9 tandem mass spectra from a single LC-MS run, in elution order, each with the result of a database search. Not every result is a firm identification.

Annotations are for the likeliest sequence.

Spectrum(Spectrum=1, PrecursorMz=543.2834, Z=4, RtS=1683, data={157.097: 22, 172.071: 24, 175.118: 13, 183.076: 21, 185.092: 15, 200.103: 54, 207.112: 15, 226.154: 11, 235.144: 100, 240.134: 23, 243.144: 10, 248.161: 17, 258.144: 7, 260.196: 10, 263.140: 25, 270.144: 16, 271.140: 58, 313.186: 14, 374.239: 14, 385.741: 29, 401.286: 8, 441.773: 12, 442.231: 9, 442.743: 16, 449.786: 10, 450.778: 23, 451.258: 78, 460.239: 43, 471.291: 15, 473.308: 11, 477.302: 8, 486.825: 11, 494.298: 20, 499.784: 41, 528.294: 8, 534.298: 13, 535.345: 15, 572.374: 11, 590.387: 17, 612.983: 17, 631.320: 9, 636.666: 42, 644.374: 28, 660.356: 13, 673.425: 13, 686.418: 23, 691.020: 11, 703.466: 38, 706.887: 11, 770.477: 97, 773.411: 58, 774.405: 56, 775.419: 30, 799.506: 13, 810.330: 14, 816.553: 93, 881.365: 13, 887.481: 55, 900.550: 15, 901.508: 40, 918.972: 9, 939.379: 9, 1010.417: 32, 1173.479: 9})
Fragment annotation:
mz,ion
260.196,y2
374.239,y3
473.308,y4
572.374,y5
673.425,y6
770.477,y7
385.741,y7(2+)
449.786,y8(2+)
706.887,y13(2+)
775.419,y14(2+)
918.972,y17(2+)
612.983,y17(3+)
636.666,y18(3+)
691.020,y19(3+)
263.140,b2
235.144,a2
313.186,internal VVN
Putative IDs:
  VYAGTEHGQEAQ[+0.9840]KPTVVNLK (0.50)
  VYAGTEHGQ[+0.9840]EAQKPTVVNLK (0.45)

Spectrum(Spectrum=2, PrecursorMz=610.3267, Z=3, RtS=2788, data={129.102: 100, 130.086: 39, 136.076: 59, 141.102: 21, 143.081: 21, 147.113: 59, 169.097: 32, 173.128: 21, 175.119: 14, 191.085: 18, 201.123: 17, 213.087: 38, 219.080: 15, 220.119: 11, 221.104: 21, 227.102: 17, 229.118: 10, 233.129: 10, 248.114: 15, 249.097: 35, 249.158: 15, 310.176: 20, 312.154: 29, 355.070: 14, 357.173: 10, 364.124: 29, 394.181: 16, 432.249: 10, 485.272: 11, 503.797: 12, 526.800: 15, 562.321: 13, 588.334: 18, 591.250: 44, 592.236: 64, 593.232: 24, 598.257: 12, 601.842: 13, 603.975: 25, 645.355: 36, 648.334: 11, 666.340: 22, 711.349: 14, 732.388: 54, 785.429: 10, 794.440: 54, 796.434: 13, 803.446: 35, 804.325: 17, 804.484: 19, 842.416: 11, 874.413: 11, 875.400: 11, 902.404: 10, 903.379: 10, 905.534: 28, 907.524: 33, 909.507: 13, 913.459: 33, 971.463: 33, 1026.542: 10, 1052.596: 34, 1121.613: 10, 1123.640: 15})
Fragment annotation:
mz,ion
147.113,y1
588.334,y6
645.355,y7
732.388,y8
842.416,b7
913.459,b8
1026.542,b9
129.102,y1-18
130.086,y1-17
201.123,y2-17
485.272,y11-18(2+)
Putative IDs:
  LKQQ[+0.9840]VEDALASGGIEAAK (0.50)
  LKQ[+0.9840]QVEDALASGGIEAAK (0.35)

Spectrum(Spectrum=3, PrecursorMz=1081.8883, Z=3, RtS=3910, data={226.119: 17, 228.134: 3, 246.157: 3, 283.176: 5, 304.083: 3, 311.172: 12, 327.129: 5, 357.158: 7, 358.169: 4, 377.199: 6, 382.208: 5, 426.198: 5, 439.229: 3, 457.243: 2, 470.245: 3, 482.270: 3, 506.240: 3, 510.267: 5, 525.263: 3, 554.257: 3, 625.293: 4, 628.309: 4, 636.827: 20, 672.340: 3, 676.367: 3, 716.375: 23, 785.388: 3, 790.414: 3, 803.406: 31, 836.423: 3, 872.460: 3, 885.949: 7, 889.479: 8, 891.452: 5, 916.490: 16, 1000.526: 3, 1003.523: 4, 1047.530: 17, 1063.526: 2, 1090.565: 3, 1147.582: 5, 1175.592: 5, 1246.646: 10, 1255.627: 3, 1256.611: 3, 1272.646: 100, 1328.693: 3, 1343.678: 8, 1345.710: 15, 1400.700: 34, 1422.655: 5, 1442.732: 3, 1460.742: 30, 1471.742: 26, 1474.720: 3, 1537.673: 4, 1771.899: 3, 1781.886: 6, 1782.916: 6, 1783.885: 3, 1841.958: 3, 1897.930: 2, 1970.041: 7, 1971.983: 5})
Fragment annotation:
mz,ion
246.157,y2
377.199,y3
506.240,y4
716.375,y6
803.406,y7
916.490,y8
1047.530,y9
1175.592,y10
1272.646,y11
636.827,y11(2+)
1343.678,y12
672.340,y12(2+)
1400.700,y13
1471.742,y14
1781.886,y17
891.452,y17(2+)
676.367,b6
790.414,b7
889.479,b8
1003.523,b9
1090.565,b10
1147.582,b11
1246.646,b12
1345.710,b13
1460.742,b14
836.423,b16(2+)
885.949,b17(2+)
1841.958,b18
785.388,y7-18
1255.627,y11-17
628.309,y11-17(2+)
872.460,b8-17
1328.693,b13-17
1442.732,b14-18
226.119,internal PQ
228.134,internal LN
311.172,internal PNV
327.129,internal DPN
357.158,internal PQM
358.169,internal VNSG
382.208,internal PNVA
426.198,internal VDPN
439.229,internal PNVAG
470.245,internal PQML
510.267,internal PNVAGA
Putative IDs:
  KTTMTLNVNSGVVDPNVAGAPQMLSPLEMAR selected as M+2 (0.99)
Modified residues: none; Monoisotopic mass: 3240.6305 Da; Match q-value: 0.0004

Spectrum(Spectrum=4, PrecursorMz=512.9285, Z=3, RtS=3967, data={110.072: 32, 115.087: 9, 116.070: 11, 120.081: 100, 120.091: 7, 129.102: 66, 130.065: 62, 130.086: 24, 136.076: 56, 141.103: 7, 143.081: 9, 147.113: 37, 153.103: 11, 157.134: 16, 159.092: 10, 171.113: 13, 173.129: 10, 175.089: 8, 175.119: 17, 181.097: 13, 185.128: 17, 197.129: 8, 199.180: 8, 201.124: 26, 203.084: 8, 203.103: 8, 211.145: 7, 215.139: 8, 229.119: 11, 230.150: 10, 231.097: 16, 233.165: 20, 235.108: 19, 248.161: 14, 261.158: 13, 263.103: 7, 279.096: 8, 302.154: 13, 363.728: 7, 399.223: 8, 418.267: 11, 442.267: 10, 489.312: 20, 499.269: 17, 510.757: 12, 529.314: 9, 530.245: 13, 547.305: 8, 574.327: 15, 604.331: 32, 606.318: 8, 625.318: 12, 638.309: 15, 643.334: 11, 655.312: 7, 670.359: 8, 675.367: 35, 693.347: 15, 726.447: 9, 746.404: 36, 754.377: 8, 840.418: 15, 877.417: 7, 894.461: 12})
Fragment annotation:
mz,ion
147.113,y1
248.161,y2
418.267,y4
604.331,y6
675.367,y7
746.404,y8
231.097,b2
643.334,b6
129.102,y1-18
130.086,y1-17
230.150,y2-18
116.070,y2-17(2+)
201.124,y4-17(2+)
625.318,b6-18
203.103,a2
Putative IDs:
  TELIDAM[+15.9949]AADAGITK selected as M+1 (0.99)
Modified residues: oxidation on M7; Monoisotopic mass: 1534.7549 Da; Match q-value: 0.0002

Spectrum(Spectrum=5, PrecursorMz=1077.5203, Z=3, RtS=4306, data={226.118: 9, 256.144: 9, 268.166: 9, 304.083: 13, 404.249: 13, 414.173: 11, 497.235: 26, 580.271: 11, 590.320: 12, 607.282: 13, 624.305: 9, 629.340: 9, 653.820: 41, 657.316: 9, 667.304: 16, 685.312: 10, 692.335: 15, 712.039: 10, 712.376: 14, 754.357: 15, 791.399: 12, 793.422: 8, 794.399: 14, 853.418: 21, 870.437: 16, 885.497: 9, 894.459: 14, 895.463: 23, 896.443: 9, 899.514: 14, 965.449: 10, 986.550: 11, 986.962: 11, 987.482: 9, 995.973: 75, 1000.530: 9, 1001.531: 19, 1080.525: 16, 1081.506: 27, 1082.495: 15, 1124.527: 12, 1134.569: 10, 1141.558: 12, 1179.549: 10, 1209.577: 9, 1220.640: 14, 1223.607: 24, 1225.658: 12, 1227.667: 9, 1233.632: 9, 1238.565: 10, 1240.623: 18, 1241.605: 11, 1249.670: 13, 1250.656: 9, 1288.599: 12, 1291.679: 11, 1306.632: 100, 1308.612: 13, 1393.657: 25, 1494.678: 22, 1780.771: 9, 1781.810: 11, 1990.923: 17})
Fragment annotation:
mz,ion
404.249,y4
590.320,y6
794.399,y8
895.463,y9
1081.506,y11
1209.577,y12
1306.632,y13
653.820,y13(2+)
1393.657,y14
1494.678,y15
1780.771,y19
1990.923,y21
995.973,y21(2+)
414.173,b4
624.305,b6
870.437,b8
1141.558,b11
1240.623,b12
1288.599,y13-18
986.962,y21-18(2+)
607.282,b6-17
754.357,b7-17
853.418,b8-17
1124.527,b11-17
1223.607,b12-17
226.118,internal PQ
268.166,internal PLG
497.235,internal PLGGGD
Putative IDs:
  ANNNPLFVVDGVPLGGGDTSPQGETGFGQ[+0.9840]SAVK (0.85)
Modified residues: deamidation on Q29; Monoisotopic mass: 3229.5528 Da; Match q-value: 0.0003

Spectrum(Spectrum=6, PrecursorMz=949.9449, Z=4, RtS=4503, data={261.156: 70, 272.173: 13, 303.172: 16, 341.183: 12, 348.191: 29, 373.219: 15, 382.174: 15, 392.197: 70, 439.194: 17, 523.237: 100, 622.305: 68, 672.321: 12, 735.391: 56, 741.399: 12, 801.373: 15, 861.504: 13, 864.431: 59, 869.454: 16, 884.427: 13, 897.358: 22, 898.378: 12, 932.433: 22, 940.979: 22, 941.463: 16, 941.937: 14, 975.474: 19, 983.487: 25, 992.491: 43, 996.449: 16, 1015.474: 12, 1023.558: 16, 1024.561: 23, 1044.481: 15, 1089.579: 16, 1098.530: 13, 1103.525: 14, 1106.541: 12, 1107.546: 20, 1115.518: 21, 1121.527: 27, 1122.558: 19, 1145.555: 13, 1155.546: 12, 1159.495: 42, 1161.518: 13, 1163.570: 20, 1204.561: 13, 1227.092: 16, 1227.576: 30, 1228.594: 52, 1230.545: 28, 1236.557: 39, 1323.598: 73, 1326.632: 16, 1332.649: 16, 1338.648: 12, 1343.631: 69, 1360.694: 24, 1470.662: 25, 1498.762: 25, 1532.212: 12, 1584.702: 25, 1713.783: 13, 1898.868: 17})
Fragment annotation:
mz,ion
261.156,y3
392.197,y4
523.237,y5
622.305,y6
735.391,y7
864.431,y8
992.491,y9
1121.527,y10
1236.557,y11
1323.598,y12
1470.662,y13
1584.702,y14
1898.868,y16
1227.092,y21(2+)
932.433,y24(3+)
1204.561,y31(3+)
348.191,b3
1115.518,b10
1228.594,b11
1343.631,b12
672.321,b12(2+)
1106.541,b19(2+)
1163.570,b20(2+)
975.474,y9-17
1103.525,y10-18
884.427,b16-17(2+)
341.183,internal PDK
741.399,internal PDKTIW
Putative IDs:
  IAYVDQSHSNIDPDKTIWQNFSDEQELVMMGGK selected as M+1 (0.98)
Modified residues: none; Monoisotopic mass: 3794.7556 Da; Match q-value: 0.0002

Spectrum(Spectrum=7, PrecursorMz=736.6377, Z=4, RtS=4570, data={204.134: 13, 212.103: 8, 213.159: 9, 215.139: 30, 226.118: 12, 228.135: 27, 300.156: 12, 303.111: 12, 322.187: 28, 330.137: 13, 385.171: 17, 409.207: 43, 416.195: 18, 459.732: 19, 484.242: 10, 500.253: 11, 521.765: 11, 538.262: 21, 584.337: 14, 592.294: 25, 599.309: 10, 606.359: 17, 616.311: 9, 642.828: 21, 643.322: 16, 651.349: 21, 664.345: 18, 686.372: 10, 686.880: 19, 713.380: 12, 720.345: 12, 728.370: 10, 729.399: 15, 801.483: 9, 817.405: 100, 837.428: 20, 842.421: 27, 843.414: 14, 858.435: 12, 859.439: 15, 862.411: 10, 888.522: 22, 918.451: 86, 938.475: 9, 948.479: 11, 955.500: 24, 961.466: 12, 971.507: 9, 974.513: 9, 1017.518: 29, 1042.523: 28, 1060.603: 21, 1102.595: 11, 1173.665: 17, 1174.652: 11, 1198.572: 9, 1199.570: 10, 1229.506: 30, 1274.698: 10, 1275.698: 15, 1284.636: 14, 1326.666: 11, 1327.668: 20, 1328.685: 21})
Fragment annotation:
mz,ion
204.134,y2
592.294,y6
720.345,y7
817.405,y8
409.207,y8(2+)
918.451,y9
459.732,y9(2+)
1017.518,y10
228.135,b2
584.337,b5
713.380,b6
842.421,b7
955.500,b8
1042.523,b9
521.765,b9(2+)
1284.636,b11
642.828,b11(2+)
500.253,y10-18(2+)
938.475,b8-17
213.159,internal LV
226.118,internal PQ
303.111,internal GMN
330.137,internal SNQ
416.195,internal IGMN
Putative IDs:
  NLKEVEEISNQIIGMNLVTPQTSAEGK selected as M+1 (0.95)
Modified residues: none; Monoisotopic mass: 2941.5067 Da; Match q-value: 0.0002

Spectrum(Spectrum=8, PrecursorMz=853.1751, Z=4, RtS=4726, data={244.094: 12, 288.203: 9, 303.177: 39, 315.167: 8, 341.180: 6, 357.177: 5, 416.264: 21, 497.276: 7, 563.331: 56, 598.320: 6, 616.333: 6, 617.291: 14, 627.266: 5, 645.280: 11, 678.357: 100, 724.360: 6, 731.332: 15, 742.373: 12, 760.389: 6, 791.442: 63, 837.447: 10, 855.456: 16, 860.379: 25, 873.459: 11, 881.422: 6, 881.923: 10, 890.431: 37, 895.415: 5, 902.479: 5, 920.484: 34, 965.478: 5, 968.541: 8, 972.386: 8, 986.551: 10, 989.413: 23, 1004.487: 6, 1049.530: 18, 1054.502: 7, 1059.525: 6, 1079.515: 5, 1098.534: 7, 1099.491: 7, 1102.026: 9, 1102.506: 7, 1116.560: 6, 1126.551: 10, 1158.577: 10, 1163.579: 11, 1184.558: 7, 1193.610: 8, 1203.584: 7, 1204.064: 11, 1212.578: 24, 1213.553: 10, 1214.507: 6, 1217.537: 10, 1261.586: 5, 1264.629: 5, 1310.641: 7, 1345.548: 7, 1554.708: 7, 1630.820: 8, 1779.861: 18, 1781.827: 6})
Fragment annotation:
mz,ion
303.177,y3
416.264,y4
563.331,y5
678.357,y6
791.442,y7
920.484,y8
1049.530,y9
1163.579,y10
1310.641,y11
1554.708,y13
1779.861,y15
890.431,y15(2+)
1054.502,y18(2+)
1126.551,y20(2+)
1212.578,y22(2+)
315.167,b4
616.333,b7
760.389,b9
873.459,b10
986.551,b11
1630.820,b18
902.479,y8-18
881.422,y15-18(2+)
881.923,y15-17(2+)
1203.584,y22-18(2+)
1204.064,y22-17(2+)
497.276,b6-18
598.320,b7-18
742.373,b9-18
855.456,b10-18
968.541,b11-18
244.094,internal NE
341.180,internal PKD
617.291,internal PKDEF
Putative IDs:
  AGVSSLTGSLLGN[+0.9840]GSTNIPKDEFNEEIDFLGAR (0.55)
  AGVSSLTGSLLGNGSTN[+0.9840]IPKDEFNEEIDFLGAR (0.35)

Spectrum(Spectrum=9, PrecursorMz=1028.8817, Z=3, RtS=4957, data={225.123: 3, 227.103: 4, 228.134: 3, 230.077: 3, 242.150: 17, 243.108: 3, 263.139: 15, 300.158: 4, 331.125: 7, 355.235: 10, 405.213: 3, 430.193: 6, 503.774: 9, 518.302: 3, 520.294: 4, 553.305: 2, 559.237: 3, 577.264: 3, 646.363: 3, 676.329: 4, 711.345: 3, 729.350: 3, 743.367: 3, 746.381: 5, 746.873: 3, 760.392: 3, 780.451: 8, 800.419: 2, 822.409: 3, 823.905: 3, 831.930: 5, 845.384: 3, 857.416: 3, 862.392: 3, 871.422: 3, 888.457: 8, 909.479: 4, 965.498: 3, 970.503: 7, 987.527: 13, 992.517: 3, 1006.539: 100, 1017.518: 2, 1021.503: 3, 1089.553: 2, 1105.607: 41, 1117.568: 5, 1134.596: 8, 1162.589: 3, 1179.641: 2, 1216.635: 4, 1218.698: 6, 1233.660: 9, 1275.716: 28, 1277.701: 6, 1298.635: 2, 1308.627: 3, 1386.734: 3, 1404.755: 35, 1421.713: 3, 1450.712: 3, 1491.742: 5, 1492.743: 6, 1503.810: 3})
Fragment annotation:
mz,ion
520.294,y4
780.451,y6
909.479,y7
242.150,b2
355.235,b3
518.302,b4
646.363,b5
760.392,b6
888.457,b7
987.527,b8
1134.596,b9
1233.660,b10
1089.553,y19-17(2+)
225.123,b2-17
743.367,b6-17
871.422,b7-17
970.503,b8-17
1117.568,b9-17
1216.635,b10-17
300.158,internal EGI
331.125,internal TDN
405.213,internal QLY
430.193,internal VTDN
Putative IDs:
  IQLYQNQVFVTDNVEGIVP[+15.9949]EFLTMLR selected as M+2 (0.55)
  IQLYQNQVFVTDNVEGIVPEFLTM[+15.9949]LR selected as M+2 (0.30)

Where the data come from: The sample originates from Maribacter sp. MAR_2009_72. The enzyme used for digestion was trypsin. Acquisition: HCD on Q Exactive HF.